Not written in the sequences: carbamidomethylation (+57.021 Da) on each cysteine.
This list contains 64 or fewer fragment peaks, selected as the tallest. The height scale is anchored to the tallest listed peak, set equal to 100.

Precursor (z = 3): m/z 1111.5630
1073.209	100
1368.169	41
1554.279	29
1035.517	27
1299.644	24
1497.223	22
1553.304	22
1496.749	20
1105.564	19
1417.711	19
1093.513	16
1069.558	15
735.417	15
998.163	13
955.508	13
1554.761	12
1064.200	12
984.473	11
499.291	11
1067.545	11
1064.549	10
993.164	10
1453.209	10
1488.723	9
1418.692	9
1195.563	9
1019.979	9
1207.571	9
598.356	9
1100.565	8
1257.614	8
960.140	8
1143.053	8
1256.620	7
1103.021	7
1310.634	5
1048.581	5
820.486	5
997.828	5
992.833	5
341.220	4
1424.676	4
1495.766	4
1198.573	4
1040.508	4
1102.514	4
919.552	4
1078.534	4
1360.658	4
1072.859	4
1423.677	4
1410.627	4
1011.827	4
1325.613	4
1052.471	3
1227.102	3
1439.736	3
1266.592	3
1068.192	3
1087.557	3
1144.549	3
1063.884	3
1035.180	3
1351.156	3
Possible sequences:
1) VQISAVHSEEDIDRCVEAFVEVGRLHGALP	very strong, 99%
PTMs: only the fixed ones; Calculated mass: 3331.6619 Da; Error: +1.6 ppm; Explained intensity: 48%; Backbone bonds with an ion: 15 of 29; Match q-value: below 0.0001; Protein's organism: Mus musculus; Measured neutral mass: 3331.667 Da; Order taken from the database: V1-Q2, S8-D11, I12-D13, R14-E17, G23-H26, G27-P30
Ions assigned:
1073.209	100 <unassigned>
1368.169	41 <y24++>
1554.279	29 <unassigned>
1035.517	27 <unassigned>
1299.644	24 <y23++>
1497.223	22 <unassigned>
1553.304	22 <y28++>
1496.749	20 <y27++>
1105.564	19 <precursor-H2O+++>
1417.711	19 <y25++>
1093.513	16 <b19++>
1069.558	15 <y19++>
735.417	15 <b7+>
998.163	13 <y27+++>
955.508	13 <y17++>
1554.761	12 <unassigned>
1064.200	12 <unassigned>
984.473	11 <b17++>
499.291	11 <b5+>
1067.545	11 <unassigned>
1064.549	10 <unassigned>
993.164	10 <unassigned>
1453.209	10 <y26++>
1488.723	9 <b26++>
1418.692	9 <unassigned>
1195.563	9 <b11+>
1019.979	9 <b18++>
1207.571	9 <b21++>
598.356	9 <b6+>
1100.565	8 <unassigned>
1257.614	8 <unassigned>
960.140	8 <unassigned>
1143.053	8 <b20++>
1256.620	7 <unassigned>
1103.021	7 <unassigned>
1310.634	5 <unassigned>
1048.581	5 <y10+>
820.486	5 <y8+>
997.828	5 <unassigned>
992.833	5 <unassigned>
341.220	4 <b3+>
1424.676	4 <b13+ isotope>
1495.766	4 <unassigned>
1198.573	4 <b21-H2O++>
1040.508	4 <unassigned>
1102.514	4 <unassigned>
919.552	4 <y9+>
1078.534	4 <unassigned>
1360.658	4 <unassigned>
1072.859	4 <unassigned>
1423.677	4 <b13+>
1410.627	4 <unassigned>
1011.827	4 <unassigned>
1325.613	4 <unassigned>
1052.471	3 <unassigned>
1227.102	3 <unassigned>
1439.736	3 <unassigned>
1266.592	3 <unassigned>
1068.192	3 <unassigned>
1087.557	3 <unassigned>
1144.549	3 <unassigned>
1063.884	3 <unassigned>
1035.180	3 <unassigned>
1351.156	3 <unassigned>

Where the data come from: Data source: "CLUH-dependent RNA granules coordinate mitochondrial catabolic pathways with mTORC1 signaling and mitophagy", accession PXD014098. This one is from Mus musculus. Recorded for this sample: material: primary hepatocytes; genotype: liver-specific Cluh knockout. Proteins were proteolysed with trypsin. Instrument and fragmentation method: Q Exactive, HCD.